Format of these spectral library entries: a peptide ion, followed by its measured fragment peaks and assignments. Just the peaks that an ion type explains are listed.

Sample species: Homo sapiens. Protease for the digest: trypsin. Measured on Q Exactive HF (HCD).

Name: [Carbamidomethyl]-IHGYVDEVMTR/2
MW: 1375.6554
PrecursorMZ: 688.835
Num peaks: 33
110.072 73 imm H
136.076 1 imm Y
143.118 83 a1
158.093 2 y1-NH3
167.093 5 HG-CO internal
175.119 14 y1
195.088 19 HG internal
221.092 2 GY internal
245.078 1 DE internal
259.140 4 y2-NH3
276.166 2 y2
280.177 13 a2
308.170 19 b2
314.170 2 b5^2
344.146 4 VDE internal
358.152 6 HGY internal
365.192 12 b3
390.180 2 y3-NH3
407.205 3 y3
457.219 3 HGYV internal
500.259 2 a4
506.276 13 y4
528.254 5 b4
594.776 8 y10-H2O^2
603.782 50 y10^2
617.308 1 y5-H2O
635.318 29 y5
750.344 17 y6
849.414 18 y7
1012.476 22 y8
1052.473 1 y9-NH3
1069.498 100 y9
1206.557 15 y10
Probability: 90%

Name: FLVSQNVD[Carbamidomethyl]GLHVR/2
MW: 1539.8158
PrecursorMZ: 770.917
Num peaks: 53
110.072 3 imm H
120.081 56 imm F
159.113 1 VS-CO internal
169.097 2 VS-H2O internal
175.119 16 y1
185.165 5 LV-CO internal
186.124 3 NV-CO internal
187.107 6 VS internal
213.160 4 LV internal
214.118 1 NV internal
216.098 12 SQ internal
233.165 92 a2
243.110 3 QN internal
261.160 100 b2
274.187 12 y2
297.156 4 VSQ-H2O internal
300.190 1 LVS internal
315.167 2 VSQ internal
330.143 6 SQN internal
342.217 1 b3-H2O
360.228 10 b3
394.221 4 y3-NH3
411.246 24 y3
426.737 1 y7^2
429.209 5 VSQN internal
447.260 4 b4
483.756 3 y8^2
524.330 3 y4
538.783 5 y9-H2O^2
539.277 9 y9-NH3^2
547.791 2 y9^2
575.323 1 b5
581.353 16 y5
582.795 5 y10-NH3^2
591.305 12 y10^2
631.835 1 y11-H2O^2
632.324 2 y11-NH3^2
640.838 7 y11^2
689.366 1 b6
697.375 2 y12^2
736.373 4 y6-NH3
753.400 57 y6
762.400 1 precursor-NH3^2
852.468 29 y7
949.493 5 y8-NH3
966.511 52 y8
1077.545 7 y9-NH3
1094.569 25 y9
1164.577 12 y10-NH3
1181.602 90 y10
1263.655 5 y11-NH3
1267.639 1 b11
1280.670 35 y11
Probability: 90%